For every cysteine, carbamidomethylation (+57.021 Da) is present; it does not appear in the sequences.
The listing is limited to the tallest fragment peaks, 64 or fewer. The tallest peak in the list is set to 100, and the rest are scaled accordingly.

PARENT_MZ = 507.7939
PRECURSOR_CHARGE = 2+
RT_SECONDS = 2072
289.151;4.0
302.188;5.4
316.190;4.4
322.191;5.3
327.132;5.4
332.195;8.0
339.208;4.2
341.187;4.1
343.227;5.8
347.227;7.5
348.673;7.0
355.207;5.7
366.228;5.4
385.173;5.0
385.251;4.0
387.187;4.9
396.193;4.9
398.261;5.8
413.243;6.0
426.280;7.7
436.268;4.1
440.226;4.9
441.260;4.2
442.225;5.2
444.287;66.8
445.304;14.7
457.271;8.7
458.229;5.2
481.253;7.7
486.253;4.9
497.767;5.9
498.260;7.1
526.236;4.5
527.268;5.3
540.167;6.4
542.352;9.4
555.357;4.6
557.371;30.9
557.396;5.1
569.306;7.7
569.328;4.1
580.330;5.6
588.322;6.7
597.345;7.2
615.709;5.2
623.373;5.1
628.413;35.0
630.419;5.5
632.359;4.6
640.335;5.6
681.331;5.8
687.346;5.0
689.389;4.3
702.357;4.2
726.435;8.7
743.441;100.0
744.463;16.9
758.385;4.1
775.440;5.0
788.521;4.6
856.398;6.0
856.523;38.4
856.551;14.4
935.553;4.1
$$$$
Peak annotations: 347.23 (y3); 387.19 (b4); 413.24 (internal-IDAL); 426.28 (y4-H2O); 440.23 (b5-H2O); 444.29 (y4); 458.23 (b5); 557.37 (y5); 628.41 (y6); 743.44 (y7); 856.52 (y8)
Peptide: SAIDALPTVK (prob. 99%)
Mods: none
Molecular formula: C45H79N11O15
Monoisotopic mass: 1013.5757 Da
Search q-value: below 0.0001
Observed mass: 1013.573 Da

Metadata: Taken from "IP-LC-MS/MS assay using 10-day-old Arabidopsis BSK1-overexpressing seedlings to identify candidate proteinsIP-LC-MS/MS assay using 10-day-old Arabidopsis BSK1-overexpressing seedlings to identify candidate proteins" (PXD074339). Origin (species): Arabidopsis thaliana. Sample details: material: seedlings; time: 10 days; extract: anti-GFP immunoprecipitation. The peptides come from proteins digested with trypsin. For these measurements the instrument was timsTOF Pro and fragmentation was done by CID.